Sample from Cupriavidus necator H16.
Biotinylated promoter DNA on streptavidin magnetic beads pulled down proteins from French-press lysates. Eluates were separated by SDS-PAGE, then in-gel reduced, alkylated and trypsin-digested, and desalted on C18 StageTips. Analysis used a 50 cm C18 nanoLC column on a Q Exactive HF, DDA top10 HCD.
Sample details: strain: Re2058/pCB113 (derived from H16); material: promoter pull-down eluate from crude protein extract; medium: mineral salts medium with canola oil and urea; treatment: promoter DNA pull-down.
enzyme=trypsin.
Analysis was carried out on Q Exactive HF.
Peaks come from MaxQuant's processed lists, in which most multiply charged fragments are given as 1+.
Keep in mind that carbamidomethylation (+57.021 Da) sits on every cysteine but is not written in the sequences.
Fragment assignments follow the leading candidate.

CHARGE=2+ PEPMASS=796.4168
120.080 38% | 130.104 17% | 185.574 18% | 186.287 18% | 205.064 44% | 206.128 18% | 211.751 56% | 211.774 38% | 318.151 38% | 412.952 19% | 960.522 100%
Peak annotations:
960.52 y_8
205.06 b_2
318.15 b_3
120.08 Imm-F
Possible sequences:
  M[+15.9949]GIQSVPSIIFNNR - uncertain